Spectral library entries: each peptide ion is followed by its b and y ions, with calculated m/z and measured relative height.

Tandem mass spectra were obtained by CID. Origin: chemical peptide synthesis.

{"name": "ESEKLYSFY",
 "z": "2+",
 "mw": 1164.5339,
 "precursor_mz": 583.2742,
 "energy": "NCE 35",
 "peaks": {"182.081": [376, "y1"], "329.150": [695, "y2"], "375.687": [14, "b6^2+"], "416.182": [912, "y3"], "419.203": [159, "b7^2+"], "474.219": [116, "b4"], "475.237": [58, "y7^2+"], "492.737": [999, "b8^2+"], "518.753": [29, "y8^2+"], "692.329": [116, "y5"], "750.367": [261, "b6"], "820.424": [203, "y6"], "837.399": [348, "b7"], "949.467": [116, "y7"], "984.467": [376, "b8"]}}

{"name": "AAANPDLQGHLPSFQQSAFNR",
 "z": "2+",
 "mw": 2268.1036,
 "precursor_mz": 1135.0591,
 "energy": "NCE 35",
 "peaks": {"436.230": [20, "y3"], "507.267": [20, "y4"], "540.241": [20, "b6"], "594.299": [40, "y5"], "636.820": [20, "b13^2+"], "647.831": [20, "y11^2+"], "653.325": [10, "b7"], "722.358": [30, "y6"], "744.871": [20, "y13^2+"], "781.384": [30, "b8"], "838.405": [20, "b9"], "850.417": [70, "y7"], "865.442": [90, "y15^2+"], "971.482": [280, "y17^2+"], "975.464": [190, "b10"], "997.485": [40, "y8"], "1028.503": [110, "y18^2+"], "1064.022": [40, "y19^2+"], "1084.517": [30, "y9"], "1088.548": [559, "b11"], "1099.541": [30, "y20^2+"], "1181.570": [999, "y10"], "1272.633": [20, "b13"], "1294.654": [230, "y11"], "1419.702": [30, "b14"], "1431.713": [80, "y12"], "1488.734": [210, "y13"], "1547.760": [30, "b15"], "1616.793": [60, "y14"], "1675.819": [30, "b16"], "1729.877": [50, "y15"]}}

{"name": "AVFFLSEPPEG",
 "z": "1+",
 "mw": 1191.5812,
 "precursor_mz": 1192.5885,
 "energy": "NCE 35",
 "peaks": {"399.187": [999, "y4"], "465.250": [10, "b4"], "528.230": [50, "y5"], "578.334": [80, "b5"], "615.262": [40, "y6"], "665.366": [20, "b6"], "728.346": [30, "y7"], "794.408": [300, "b7"], "875.415": [20, "y8"], "891.461": [90, "b8"], "1022.483": [20, "y9"], "1117.556": [250, "b10"]}}

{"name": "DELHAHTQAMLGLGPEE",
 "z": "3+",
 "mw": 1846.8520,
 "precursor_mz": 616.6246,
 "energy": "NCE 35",
 "peaks": {"245.077": [40, "b2"], "277.103": [20, "y2"], "358.161": [40, "b3"], "374.156": [140, "y3"], "431.177": [210, "y4"], "466.715": [20, "b8^2+"], "495.220": [30, "b4"], "502.233": [110, "b9^2+"], "544.261": [130, "y5"], "566.257": [40, "b5"], "567.753": [330, "b10^2+"], "601.283": [130, "y6"], "624.296": [50, "b11^2+"], "652.806": [230, "b12^2+"], "677.327": [30, "y13^2+"], "703.316": [30, "b6"], "709.348": [679, "b13^2+"], "714.367": [40, "y7"], "737.859": [739, "b14^2+"], "745.856": [60, "y14^2+"], "786.385": [120, "b15^2+"], "802.398": [220, "y15^2+"], "804.363": [20, "b7"], "845.407": [20, "y8"], "850.907": [999, "b16^2+"], "866.920": [10, "y16^2+"], "916.444": [10, "y9"], "1003.459": [20, "b9"], "1134.500": [10, "b10"]}}

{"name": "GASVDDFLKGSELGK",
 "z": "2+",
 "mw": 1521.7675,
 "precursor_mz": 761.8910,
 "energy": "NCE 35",
 "peaks": {"315.166": [20, "b4"], "317.218": [200, "y3"], "359.708": [20, "y7^2+"], "416.250": [20, "y8^2+"], "430.193": [60, "b5"], "446.261": [70, "y4"], "489.785": [60, "y9^2+"], "533.293": [110, "y5"], "545.220": [60, "b6"], "547.298": [180, "y10^2+"], "590.314": [999, "y6"], "603.786": [20, "b12^2+"], "604.812": [250, "y11^2+"], "654.346": [350, "y12^2+"], "660.328": [20, "b13^2+"], "688.838": [100, "b14^2+"], "692.289": [80, "b7"], "697.862": [779, "y13^2+"], "718.409": [649, "y7"], "733.380": [70, "y14^2+"], "805.373": [150, "b8"], "831.493": [420, "y8"], "933.468": [50, "b9"], "978.562": [519, "y9"], "990.489": [80, "b10"], "1077.521": [80, "b11"], "1093.589": [400, "y10"], "1206.564": [230, "b12"], "1208.616": [579, "y11"], "1307.684": [60, "y12"], "1319.648": [260, "b13"], "1376.669": [100, "b14"], "1394.716": [100, "y13"]}}

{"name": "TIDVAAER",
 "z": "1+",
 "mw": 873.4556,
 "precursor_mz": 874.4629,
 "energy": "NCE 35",
 "peaks": {"304.162": [139, "y2"], "375.199": [83, "y3"], "429.234": [999, "b4"], "446.236": [333, "y4"], "500.271": [472, "b5"], "545.304": [111, "y5"], "571.309": [638, "b6"], "660.331": [444, "y6"], "700.351": [55, "b7"], "773.415": [111, "y7"]}}

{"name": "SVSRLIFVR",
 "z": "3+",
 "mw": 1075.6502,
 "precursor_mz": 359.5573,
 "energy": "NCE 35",
 "peaks": {"187.108": [80, "b2"], "211.132": [10, "y3^2+"], "274.187": [10, "y2"], "328.708": [50, "b6^2+"], "421.256": [120, "y3"], "445.782": [999, "y7^2+"], "495.316": [20, "y8^2+"], "543.325": [10, "b5"]}}

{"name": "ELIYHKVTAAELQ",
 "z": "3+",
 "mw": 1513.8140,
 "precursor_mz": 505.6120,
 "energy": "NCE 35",
 "peaks": {"147.076": [83, "y1"], "243.134": [31, "b2"], "260.160": [83, "y2"], "492.779": [10, "b8^2+"], "563.816": [31, "b10^2+"], "580.309": [10, "y10^2+"], "628.338": [125, "b11^2+"], "636.851": [52, "y11^2+"], "684.880": [999, "b12^2+"], "693.393": [73, "y12^2+"]}}

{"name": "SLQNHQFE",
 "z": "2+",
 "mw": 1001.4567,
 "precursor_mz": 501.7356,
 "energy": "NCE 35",
 "peaks": {"148.060": [170, "y1"], "201.123": [340, "b2"], "295.129": [310, "y2"], "329.182": [90, "b3"], "337.648": [20, "y5^2+"], "354.675": [30, "b6^2+"], "401.678": [789, "y6^2+"], "423.187": [60, "y3"], "428.209": [480, "b7^2+"], "443.225": [70, "b4"], "458.220": [90, "y7^2+"], "560.246": [110, "y4"], "580.284": [100, "b5"], "674.289": [480, "y5"], "708.342": [340, "b6"], "802.348": [929, "y6"], "855.411": [999, "b7"]}}

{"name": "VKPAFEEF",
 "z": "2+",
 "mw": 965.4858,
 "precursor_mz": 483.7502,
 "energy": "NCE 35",
 "peaks": {"166.086": [190, "y1"], "228.171": [340, "b2"], "295.129": [20, "y2"], "325.223": [30, "b3"], "396.261": [40, "b4"], "401.211": [140, "b7^2+"], "424.171": [40, "y3"], "434.216": [10, "y7^2+"], "543.329": [50, "b5"], "571.240": [40, "y4"], "642.277": [30, "y5"], "672.372": [60, "b6"], "739.330": [999, "y6"], "801.414": [240, "b7"], "867.425": [10, "y7"]}}

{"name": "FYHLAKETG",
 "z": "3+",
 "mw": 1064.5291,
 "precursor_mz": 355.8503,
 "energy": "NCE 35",
 "peaks": {"177.087": [20, "y2"], "224.603": [20, "b3^2+"], "281.145": [20, "b4^2+"], "309.676": [120, "y6^2+"], "311.139": [10, "b2"], "316.663": [20, "b5^2+"], "378.206": [110, "y7^2+"], "380.711": [10, "b6^2+"], "434.225": [80, "y4"], "445.232": [20, "b7^2+"], "448.198": [120, "b3"], "459.738": [999, "y8^2+"], "495.756": [40, "b8^2+"], "505.262": [120, "y5"], "618.346": [80, "y6"]}}

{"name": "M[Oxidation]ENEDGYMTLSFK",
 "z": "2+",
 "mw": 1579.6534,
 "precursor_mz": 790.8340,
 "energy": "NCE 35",
 "peaks": {"277.085": [113, "b2"], "294.181": [42, "y2"], "381.213": [338, "y3"], "391.128": [84, "b3"], "445.228": [56, "y7^2+"], "473.739": [70, "y8^2+"], "494.297": [239, "y4"], "520.171": [127, "b4"], "531.252": [169, "y9^2+"], "595.345": [450, "y5"], "635.198": [197, "b5"], "652.795": [98, "y11^2+"], "692.219": [98, "b6"], "726.385": [999, "y6"], "855.283": [84, "b7"], "889.449": [155, "y7"], "946.470": [591, "y8"], "986.323": [113, "b8"], "1061.497": [520, "y9"], "1087.371": [84, "b9"], "1190.540": [478, "y10"], "1200.455": [141, "b10"], "1287.487": [98, "b11"], "1304.583": [352, "y11"], "1433.625": [98, "y12"], "1434.555": [42, "b12"]}}

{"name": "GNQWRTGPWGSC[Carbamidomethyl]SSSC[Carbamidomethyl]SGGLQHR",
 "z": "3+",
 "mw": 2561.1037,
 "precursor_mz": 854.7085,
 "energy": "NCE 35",
 "peaks": {"300.130": [111, "b3"], "377.701": [111, "y7^2+"], "400.694": [56, "b7^2+"], "440.236": [333, "y3"], "449.220": [56, "b8^2+"], "486.210": [166, "b4"], "501.233": [111, "y9^2+"], "544.749": [222, "y10^2+"], "553.320": [278, "y4"], "570.770": [389, "b10^2+"], "588.265": [222, "y11^2+"], "610.342": [389, "y5"], "614.286": [166, "b11^2+"], "642.311": [444, "b5"], "667.363": [444, "y6"], "668.280": [500, "y12^2+"], "694.302": [333, "b12^2+"], "711.796": [444, "y13^2+"], "737.818": [222, "b13^2+"], "740.307": [611, "y14^2+"], "743.358": [333, "b6"], "754.395": [777, "y7"], "781.334": [555, "b14^2+"], "800.380": [943, "b7"], "824.850": [888, "b15^2+"], "833.346": [999, "y15^2+"], "881.873": [278, "y16^2+"], "897.433": [166, "b8"], "910.384": [222, "y17^2+"], "914.426": [389, "y8"], "948.381": [111, "b17^2+"], "960.907": [333, "y18^2+"], "976.892": [56, "b18^2+"], "1001.458": [444, "y9"], "1005.403": [111, "b19^2+"], "1038.958": [222, "y19^2+"], "1061.945": [111, "b20^2+"], "1083.512": [444, "b9"], "1088.490": [500, "y10"], "1125.974": [111, "b21^2+"], "1131.998": [611, "y20^2+"], "1140.533": [222, "b10"], "1175.522": [333, "y11"], "1194.503": [555, "b22^2+"], "1196.027": [56, "y21^2+"], "1227.565": [222, "b11"], "1253.048": [56, "y22^2+"], "1422.585": [111, "y13"], "1474.628": [111, "b13"], "1479.606": [111, "y14"], "1561.660": [56, "b14"]}}

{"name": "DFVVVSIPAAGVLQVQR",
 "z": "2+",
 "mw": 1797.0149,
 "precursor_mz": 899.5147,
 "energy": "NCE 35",
 "peaks": {"362.171": [20, "b3"], "402.246": [20, "y3"], "461.239": [40, "b4"], "530.305": [50, "y4"], "560.308": [40, "b5"], "643.389": [300, "y5"], "647.340": [30, "b6"], "718.933": [20, "y14^2+"], "742.457": [360, "y6"], "760.424": [60, "b7"], "799.478": [90, "y7"], "870.516": [40, "y8"], "941.553": [20, "y9"], "999.551": [10, "b10"], "1038.605": [999, "y10"], "1151.690": [50, "y11"], "1155.641": [10, "b12"], "1238.722": [100, "y12"], "1268.725": [20, "b13"], "1337.790": [40, "y13"], "1396.783": [20, "b14"], "1623.911": [10, "b16"]}}